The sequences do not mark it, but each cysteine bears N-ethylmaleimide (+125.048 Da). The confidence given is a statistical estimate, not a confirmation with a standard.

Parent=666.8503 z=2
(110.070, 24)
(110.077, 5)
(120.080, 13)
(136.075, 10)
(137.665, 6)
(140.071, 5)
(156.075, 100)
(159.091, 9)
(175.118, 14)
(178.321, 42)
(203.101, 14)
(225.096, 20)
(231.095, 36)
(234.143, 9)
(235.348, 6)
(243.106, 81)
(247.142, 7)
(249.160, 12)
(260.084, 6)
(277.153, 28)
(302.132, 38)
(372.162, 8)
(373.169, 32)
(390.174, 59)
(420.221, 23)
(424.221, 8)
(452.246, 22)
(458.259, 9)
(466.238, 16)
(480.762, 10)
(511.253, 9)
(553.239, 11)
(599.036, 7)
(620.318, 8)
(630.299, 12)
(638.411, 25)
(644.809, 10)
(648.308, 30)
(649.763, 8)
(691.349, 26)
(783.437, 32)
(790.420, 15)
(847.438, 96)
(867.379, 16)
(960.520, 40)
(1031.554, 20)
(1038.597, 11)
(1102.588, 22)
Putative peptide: TEAAIGVM[Oxidation]QQIR - 99%
Modifications: oxidation on M8
Molecular formula: C55H97N17O19S
Precursor error: -0.5 ppm
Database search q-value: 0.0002
Stretches of unproven order: T1-E2, M8-I11
Peaks accounted for:
(110.070, 24) ?
(110.077, 5) ?
(120.080, 13) ?
(136.075, 10) ?
(137.665, 6) ?
(140.071, 5) ?
(156.075, 100) ?
(159.091, 9) ?
(175.118, 14) y(1)
(178.321, 42) ?
(203.101, 14) a(2)
(225.096, 20) ?
(231.095, 36) b(2)
(234.143, 9) ?
(235.348, 6) ?
(243.106, 81) ?
(247.142, 7) ?
(249.160, 12) ?
(260.084, 6) ?
(277.153, 28) ?
(302.132, 38) b(3)
(372.162, 8) ?
(373.169, 32) b(4)
(390.174, 59) ?
(420.221, 23) ?
(424.221, 8) y(7)++
(452.246, 22) ?
(458.259, 9) ?
(466.238, 16) ?
(480.762, 10) y(8)++
(511.253, 9) ?
(553.239, 11) ?
(599.036, 7) ?
(620.318, 8) ?
(630.299, 12) ?
(638.411, 25) ?
(644.809, 10) ?
(648.308, 30) ?
(649.763, 8) ?
(691.349, 26) y(5)
(783.437, 32) y(7)-CH4SO
(790.420, 15) y(6)
(847.438, 96) y(7)
(867.379, 16) ?
(960.520, 40) y(8)
(1031.554, 20) y(9)
(1038.597, 11) y(10)-CH4SO
(1102.588, 22) y(10)

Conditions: Species in the dataset: Yarrowia lipolytica and Rhodotorula toruloides. Recorded for this sample: strain: IFO0880; material: cells; method: label-free data-dependent acquisition, Orbitrap Fusion Lumos. Peptides were generated by digestion with trypsin. How were the ions fragmented? By HCD.